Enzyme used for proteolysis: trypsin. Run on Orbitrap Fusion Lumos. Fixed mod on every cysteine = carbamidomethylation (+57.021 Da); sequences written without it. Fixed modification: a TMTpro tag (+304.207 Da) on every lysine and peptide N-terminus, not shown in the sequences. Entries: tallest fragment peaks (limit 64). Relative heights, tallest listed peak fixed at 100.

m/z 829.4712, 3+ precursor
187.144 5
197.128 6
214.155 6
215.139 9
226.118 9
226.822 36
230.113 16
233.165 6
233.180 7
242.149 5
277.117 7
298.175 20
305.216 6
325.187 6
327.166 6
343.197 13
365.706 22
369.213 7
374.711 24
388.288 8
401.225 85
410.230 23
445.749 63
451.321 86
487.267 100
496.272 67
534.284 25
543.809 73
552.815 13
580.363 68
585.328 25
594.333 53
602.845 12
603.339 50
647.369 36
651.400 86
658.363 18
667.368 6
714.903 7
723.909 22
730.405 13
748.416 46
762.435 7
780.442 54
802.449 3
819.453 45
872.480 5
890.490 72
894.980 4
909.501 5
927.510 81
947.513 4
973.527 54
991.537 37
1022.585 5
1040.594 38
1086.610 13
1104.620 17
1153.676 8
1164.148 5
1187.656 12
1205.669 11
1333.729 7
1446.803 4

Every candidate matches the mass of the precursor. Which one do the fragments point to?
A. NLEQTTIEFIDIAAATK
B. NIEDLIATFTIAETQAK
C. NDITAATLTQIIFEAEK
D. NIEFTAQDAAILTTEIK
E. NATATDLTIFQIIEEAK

Option C.

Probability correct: 99%
Identified fragments: y1 451.321, y3 651.400, y5 927.510, b6 890.490, y2 580.363, y4 780.442, b7-H2O 973.527, b4 748.416, b5 819.453, y6 1040.594, b7 991.537, b3 647.369, b2 534.284, b8 1104.620, internal-TQ 230.113, b8-H2O 1086.610, b4-H2O 730.405, internal-LTQ 343.197, b9-H2O 1187.656, b9 1205.669, internal-IT 215.139, y7 1153.676, y4-H2O 762.435, internal-FE 277.117, b10 1333.729, internal-IT-H2O 197.128, intact tag 305.216, internal-QI-CO 214.155, internal-LTQ-H2O 325.187, b6-H2O 872.480, internal-QI 242.149, y6-H2O 1022.585, y5-H2O 909.501, internal-IT-CO 187.144, b11 1446.803